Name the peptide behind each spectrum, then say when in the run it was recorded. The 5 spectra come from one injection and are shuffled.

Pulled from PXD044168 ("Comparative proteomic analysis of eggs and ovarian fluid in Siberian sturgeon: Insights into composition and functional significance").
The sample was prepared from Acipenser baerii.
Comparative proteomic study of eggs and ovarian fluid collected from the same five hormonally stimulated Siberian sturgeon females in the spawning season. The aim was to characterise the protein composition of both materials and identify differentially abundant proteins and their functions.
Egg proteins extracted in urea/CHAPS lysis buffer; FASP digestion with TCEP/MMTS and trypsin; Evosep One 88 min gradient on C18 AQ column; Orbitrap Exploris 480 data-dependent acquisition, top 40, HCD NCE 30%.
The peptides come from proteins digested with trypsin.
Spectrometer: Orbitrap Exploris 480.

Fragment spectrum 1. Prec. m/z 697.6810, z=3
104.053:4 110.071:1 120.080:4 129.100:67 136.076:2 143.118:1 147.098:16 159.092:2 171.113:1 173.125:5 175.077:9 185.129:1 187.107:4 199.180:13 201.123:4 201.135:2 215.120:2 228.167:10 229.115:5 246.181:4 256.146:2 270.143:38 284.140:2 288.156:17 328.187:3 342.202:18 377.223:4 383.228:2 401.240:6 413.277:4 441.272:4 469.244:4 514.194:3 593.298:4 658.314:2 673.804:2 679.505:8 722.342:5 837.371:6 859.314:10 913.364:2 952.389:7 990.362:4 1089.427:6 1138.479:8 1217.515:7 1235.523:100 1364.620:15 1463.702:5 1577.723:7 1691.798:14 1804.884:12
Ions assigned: 1235.523 is y10; 270.143 is b3-H2O; 342.202 is LLD internal; 288.156 is b3; 1138.479 is y9; 1577.723 is y13; 952.389 is y8; 1217.515 is y10-H2O; 401.240 is b4; 837.371 is y7; 722.342 is y6; 246.181 is y2; 441.272 is LLDV internal; 201.123 is SI internal; 104.053 is imm M; 593.298 is y5; 377.223 is y3; 514.194 is PWDD internal; 328.187 is LDV internal; 284.140 is PW internal; 673.804 is y11-NH3 2+; 159.092 is imm W; 383.228 is b4-H2O; 256.146 is PW-CO internal
Sequence: SSILLDVKPWDDETDMVK
ID confidence: 99%
tR = 62.5 min

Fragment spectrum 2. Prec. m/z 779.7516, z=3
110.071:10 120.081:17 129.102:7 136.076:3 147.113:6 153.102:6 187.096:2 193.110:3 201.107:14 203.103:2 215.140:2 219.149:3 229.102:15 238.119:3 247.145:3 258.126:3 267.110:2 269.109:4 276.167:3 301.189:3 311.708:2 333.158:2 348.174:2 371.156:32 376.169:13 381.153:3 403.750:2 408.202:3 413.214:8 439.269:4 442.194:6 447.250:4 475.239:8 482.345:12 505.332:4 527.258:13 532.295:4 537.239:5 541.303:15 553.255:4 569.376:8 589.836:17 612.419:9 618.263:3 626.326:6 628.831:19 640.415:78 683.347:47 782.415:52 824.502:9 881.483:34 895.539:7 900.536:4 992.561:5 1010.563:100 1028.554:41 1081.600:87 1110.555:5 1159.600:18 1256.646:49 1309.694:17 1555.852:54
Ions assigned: 1010.563 is b10; 1081.600 is b11; 640.415 is b6; 782.415 is y7; 1256.646 is y11; 683.347 is y6; 1028.554 is y9; 881.483 is y8; 371.156 is PSAD internal; 628.831 is y11 2+; 1159.600 is y10; 589.836 is b12 2+; 1309.694 is b13; 120.081 is imm F; 229.102 is PM internal; 541.303 is b11 2+; 201.107 is PM-CO internal; 527.258 is y4; 376.169 is PMF internal; 482.345 is b4; 110.071 is imm H; 824.502 is b8; 612.419 is a6; 413.214 is y3; 569.376 is b5; 475.239 is PMFV internal; 895.539 is b9; 129.102 is y1-H2O; 626.326 is y5; 442.194 is PSADA internal; 147.113 is y1; 992.561 is b10-H2O; 532.295 is b11-H2O 2+; 439.269 is b9-H2O 2+; 219.149 is FV-CO internal; 381.153 is NHE internal; 247.145 is FV internal; 408.202 is GVNH internal; 403.750 is b8-H2O 2+; 311.708 is b6-H2O 2+; 267.110 is HE internal
Sequence: RVIISAPSADAPMFVVGVNHEK
ID confidence: 99%
tR = 49.2 min

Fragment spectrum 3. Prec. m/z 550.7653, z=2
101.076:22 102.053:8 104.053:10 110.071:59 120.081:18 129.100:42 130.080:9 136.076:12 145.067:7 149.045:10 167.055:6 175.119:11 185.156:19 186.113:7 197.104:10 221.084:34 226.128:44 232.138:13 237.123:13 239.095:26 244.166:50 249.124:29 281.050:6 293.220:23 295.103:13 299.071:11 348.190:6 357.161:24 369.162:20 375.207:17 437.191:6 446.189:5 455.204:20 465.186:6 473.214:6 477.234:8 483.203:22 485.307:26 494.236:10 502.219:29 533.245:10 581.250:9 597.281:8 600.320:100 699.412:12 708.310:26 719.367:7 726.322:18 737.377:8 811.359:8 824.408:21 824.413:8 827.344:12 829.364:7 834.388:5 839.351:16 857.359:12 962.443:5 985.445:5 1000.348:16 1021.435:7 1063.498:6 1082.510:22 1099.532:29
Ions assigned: 600.320 is y5; 110.071 is imm H; 244.166 is y2; 249.124 is a2; 708.310 is b6-H2O; 357.161 is PQM internal; 483.203 is b4-H2O; 824.408 is y7; 726.322 is b6; 120.081 is imm F; 375.207 is y3; 839.351 is b7-H2O; 857.359 is b7; 104.053 is imm M; 737.377 is y6; 477.234 is y8-H2O 2+; 102.053 is a1; 829.364 is a7
Sequence: EFSHPQMPK
ID confidence: 99%
tR = 17.7 min

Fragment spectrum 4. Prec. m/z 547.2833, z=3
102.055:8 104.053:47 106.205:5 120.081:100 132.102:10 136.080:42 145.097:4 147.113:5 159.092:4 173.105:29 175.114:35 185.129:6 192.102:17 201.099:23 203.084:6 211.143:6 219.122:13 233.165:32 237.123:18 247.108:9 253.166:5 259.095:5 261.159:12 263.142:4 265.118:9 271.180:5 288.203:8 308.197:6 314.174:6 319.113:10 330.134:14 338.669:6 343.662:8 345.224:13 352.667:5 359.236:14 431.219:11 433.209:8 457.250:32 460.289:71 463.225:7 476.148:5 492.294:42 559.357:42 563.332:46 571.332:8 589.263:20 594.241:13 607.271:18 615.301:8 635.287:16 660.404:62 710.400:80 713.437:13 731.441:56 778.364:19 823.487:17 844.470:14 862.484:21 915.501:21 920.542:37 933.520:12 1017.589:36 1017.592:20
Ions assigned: 460.289 is y4; 660.404 is y6; 731.441 is y7; 104.053 is imm M; 559.357 is y5; 915.501 is y9-H2O; 862.484 is y8; 778.364 is b7; 237.123 is a2; 359.236 is y3; 844.470 is y8-H2O; 713.437 is y7-H2O; 594.241 is b5; 933.520 is y9; 247.108 is b2-H2O; 265.118 is b2; 102.055 is imm E; 288.203 is y2; 314.174 is EIA internal; 271.180 is y2-NH3
Sequence: YTAEEIAMATVTALR
ID confidence: 99%
tR = 85.6 min

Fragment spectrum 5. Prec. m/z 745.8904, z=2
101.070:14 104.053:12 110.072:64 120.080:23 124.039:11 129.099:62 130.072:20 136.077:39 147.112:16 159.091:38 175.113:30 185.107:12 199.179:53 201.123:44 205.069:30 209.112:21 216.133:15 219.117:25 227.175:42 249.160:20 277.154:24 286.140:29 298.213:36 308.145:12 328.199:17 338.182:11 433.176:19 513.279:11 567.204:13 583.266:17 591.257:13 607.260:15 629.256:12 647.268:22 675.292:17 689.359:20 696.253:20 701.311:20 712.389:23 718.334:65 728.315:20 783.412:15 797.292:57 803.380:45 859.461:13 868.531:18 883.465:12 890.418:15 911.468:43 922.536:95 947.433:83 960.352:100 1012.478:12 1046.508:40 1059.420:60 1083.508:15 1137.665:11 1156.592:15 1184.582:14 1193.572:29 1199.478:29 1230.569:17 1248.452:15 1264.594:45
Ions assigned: 947.433 is y9; 199.179 is a2; 1264.594 is y12; 803.380 is y7; 227.175 is b2; 1046.508 is y10; 298.213 is b3; 1193.572 is y11; 120.080 is imm F; 689.359 is y13 2+; 147.112 is y1; 607.260 is y5; 890.418 is y8
Sequence: IIAFVGSPVEDSEK
ID confidence: 99%
Another precursor seems to contribute: DIGM[Oxidation]VYTEQC[Methylthio]DR (2+), giving 286.140 is b3; 433.176 is b4; 567.204 is y4; 797.292 is y6; 960.352 is y7; 1059.420 is y8
tR = 48.9 min